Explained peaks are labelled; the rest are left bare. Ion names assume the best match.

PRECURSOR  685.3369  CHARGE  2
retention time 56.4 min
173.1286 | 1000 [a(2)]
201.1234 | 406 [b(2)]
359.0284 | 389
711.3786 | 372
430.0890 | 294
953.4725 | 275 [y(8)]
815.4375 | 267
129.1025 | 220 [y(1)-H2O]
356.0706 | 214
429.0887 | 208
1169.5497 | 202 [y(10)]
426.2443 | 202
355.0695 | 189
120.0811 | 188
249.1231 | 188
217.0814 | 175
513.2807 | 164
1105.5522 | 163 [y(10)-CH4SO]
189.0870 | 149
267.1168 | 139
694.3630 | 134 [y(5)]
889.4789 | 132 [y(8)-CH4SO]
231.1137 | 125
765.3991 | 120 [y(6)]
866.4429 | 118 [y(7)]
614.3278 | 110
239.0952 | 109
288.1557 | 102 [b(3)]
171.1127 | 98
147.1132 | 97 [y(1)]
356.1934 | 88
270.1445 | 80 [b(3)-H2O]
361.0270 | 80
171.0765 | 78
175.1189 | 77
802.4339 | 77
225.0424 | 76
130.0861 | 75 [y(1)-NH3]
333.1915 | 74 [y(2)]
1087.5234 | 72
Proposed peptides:
1. SLSESTATM(ox)LWK | 99%
Theoretical neutral mass: 1368.6595 Da; Error: -0.2 ppm; Backbone bonds with an ion: 8 of 11; Protein: Selenocysteine insertion sequence-binding protein 2-like (Secisbp2l, Q6A098); Protein positions: 231-242; Protein's organism: Mus musculus; Measured neutral mass: 1368.659 Da; Order not shown by the fragments: S1-L2, T8-L10

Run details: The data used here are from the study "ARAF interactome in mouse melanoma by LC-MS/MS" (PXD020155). Taxon: Mus musculus. The study asks which proteins bind ARAF in NRAS-mutated mouse melanoma cells. Endogenous ARAF was immunoprecipitated from ARAF-only cells (BRAF and CRAF double knockout, 5 replicates) and from control cells with shRNA knockdown of ARAF (4 replicates). The immune complexes were compared by label-free quantitative LC-MS/MS. The sample: strain: NRAS-mutated mouse melanoma cells; material: cultured melanoma cells; medium: HAM F-12 with 10% fetal bovine serum; extract: anti-ARAF immunoprecipitation, on-bead tryptic digest. Digestion protease: trypsin. Acquisition details: instrument Q Exactive HF-X, fragmentation HCD.